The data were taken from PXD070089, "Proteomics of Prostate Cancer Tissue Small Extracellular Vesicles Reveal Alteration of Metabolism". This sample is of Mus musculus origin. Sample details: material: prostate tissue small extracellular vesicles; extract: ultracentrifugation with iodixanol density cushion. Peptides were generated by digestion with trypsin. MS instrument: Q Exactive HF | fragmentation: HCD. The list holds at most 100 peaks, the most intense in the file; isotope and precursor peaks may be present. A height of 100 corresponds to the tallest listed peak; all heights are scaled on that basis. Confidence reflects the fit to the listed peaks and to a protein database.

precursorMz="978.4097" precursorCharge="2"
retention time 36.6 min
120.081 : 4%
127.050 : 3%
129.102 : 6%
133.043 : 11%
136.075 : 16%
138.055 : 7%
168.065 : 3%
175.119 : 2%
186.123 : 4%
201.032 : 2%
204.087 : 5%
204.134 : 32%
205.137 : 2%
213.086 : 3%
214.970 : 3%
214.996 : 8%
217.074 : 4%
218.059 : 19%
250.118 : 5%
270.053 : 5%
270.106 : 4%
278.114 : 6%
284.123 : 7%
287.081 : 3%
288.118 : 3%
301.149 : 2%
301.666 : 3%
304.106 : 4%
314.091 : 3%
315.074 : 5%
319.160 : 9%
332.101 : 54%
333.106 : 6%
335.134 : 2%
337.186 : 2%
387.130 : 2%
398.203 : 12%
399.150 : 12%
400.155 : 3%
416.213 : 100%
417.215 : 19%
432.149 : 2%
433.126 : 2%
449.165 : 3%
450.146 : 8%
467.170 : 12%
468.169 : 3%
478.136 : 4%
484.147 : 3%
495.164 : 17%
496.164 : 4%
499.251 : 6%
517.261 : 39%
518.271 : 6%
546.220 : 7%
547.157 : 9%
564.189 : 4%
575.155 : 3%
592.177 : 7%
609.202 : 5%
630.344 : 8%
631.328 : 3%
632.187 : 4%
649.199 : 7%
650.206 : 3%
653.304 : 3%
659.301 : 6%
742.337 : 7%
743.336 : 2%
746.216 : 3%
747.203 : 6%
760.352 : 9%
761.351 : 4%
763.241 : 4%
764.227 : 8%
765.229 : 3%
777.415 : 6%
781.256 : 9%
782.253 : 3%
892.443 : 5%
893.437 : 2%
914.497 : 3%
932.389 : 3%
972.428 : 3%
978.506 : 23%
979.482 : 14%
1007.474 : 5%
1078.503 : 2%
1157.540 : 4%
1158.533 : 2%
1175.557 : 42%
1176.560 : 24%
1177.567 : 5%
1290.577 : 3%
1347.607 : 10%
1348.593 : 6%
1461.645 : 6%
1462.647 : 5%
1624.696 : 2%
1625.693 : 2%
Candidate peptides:
* C[Carbamidomethyl]GNYNGDPADDFLTPDGK: very strong
Species: Mus musculus; Measured neutral mass: 1954.805 Da; Residues the ladder does not order: C1-G2, G17-K18
Matched peaks:
m/z 204.134: y2
m/z 319.160: y3
m/z 416.213: y4
m/z 517.261: y5
m/z 630.344: y6
m/z 777.415: y7
m/z 892.443: y8
m/z 1007.474: y9
m/z 1078.503: y10
m/z 1175.557: y11
m/z 1290.577: y12
m/z 1347.607: y13
m/z 1461.645: y14
m/z 1624.696: y15
m/z 218.059: b2
m/z 332.101: b3
m/z 495.164: b4
m/z 609.202: b5
m/z 781.256: b7
m/z 129.102: y1-H2O
m/z 186.123: y2-H2O
m/z 301.149: y3-H2O
m/z 398.203: y4-H2O
m/z 499.251: y5-H2O
m/z 1157.540: y11-H2O
m/z 314.091: b3-H2O
m/z 315.074: b3-NH3
m/z 478.136: b4-NH3
m/z 592.177: b5-NH3
m/z 649.199: b6-NH3
m/z 763.241: b7-H2O
m/z 764.227: b7-NH3
m/z 133.043: a1
m/z 304.106: a3
m/z 467.170: a4
m/z 213.086: DP internal
m/z 250.118: NY-CO internal
m/z 270.106: GDP internal
m/z 278.114: NY internal
m/z 284.123: DPA internal
m/z 335.134: GNY internal
m/z 399.150: DPAD internal
m/z 449.165: ADDF internal
m/z 546.220: PADDF internal
m/z 659.301: PADDFL internal
m/z 120.081: Imm-F
m/z 136.075: Imm-Y
m/z 205.137: y2 isotope
m/z 333.106: b3 isotope
m/z 400.155: DPAD internal isotope
m/z 417.215: y4 isotope
m/z 468.169: a4 isotope
m/z 496.164: b4 isotope
m/z 650.206: b6-NH3 isotope
m/z 765.229: b7-NH3 isotope
m/z 782.253: b7 isotope
m/z 1158.533: y11-H2O isotope
m/z 1176.560: y11 isotope
m/z 1177.567: y11 2nd isotope
m/z 1462.647: y14 isotope
m/z 1625.693: y15 isotope